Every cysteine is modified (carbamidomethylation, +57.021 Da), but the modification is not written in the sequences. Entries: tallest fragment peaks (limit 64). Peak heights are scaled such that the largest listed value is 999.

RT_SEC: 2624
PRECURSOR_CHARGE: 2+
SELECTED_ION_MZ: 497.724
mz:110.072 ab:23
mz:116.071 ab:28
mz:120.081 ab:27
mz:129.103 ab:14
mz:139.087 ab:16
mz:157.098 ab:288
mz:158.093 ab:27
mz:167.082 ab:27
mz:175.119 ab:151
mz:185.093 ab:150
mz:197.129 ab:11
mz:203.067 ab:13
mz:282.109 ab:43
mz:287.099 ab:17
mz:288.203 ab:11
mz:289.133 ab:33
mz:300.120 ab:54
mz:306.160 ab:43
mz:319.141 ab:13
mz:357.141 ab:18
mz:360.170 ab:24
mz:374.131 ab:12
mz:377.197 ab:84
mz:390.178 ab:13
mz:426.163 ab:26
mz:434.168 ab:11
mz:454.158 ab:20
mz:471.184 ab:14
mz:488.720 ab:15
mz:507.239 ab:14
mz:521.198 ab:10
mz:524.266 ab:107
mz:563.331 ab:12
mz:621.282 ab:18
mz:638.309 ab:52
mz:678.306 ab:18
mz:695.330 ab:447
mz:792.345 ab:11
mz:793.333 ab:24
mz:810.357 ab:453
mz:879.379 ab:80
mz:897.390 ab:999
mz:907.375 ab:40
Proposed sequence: PSDGNFAMR
P(correct): 0.99
Modifications: none
Molecular formula: C41H63N13O14S
Intensity explained: 95%
Species: Homo sapiens
Fragment assignments:
120.081 → F immonium
157.098 → a2
158.093 → y1-17
167.082 → b2-18
175.119 → y1
185.093 → b2
203.067 → SD internal
282.109 → b3-18
287.099 → DGN internal
289.133 → y2-17
300.120 → b3
306.160 → y2
319.141 → GNF internal
357.141 → b4
360.170 → y3-17
374.131 → SDGN internal
377.197 → y3
390.178 → GNFA internal
434.168 → DGNF internal
454.158 → b5-17
471.184 → b5
488.720 → precursor-18(2+)
507.239 → y4-17
524.266 → y4
621.282 → y5-17
638.309 → y5
678.306 → y6-17
695.330 → y6
792.345 → y7-18
793.333 → y7-17
810.357 → y7
879.379 → y8-18
897.390 → y8

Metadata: Sample origin: Homo sapiens. Experimental condition: material: kidney tissue; method: LC-MS/MS, Q Exactive HF. The method of fragmentation was HCD.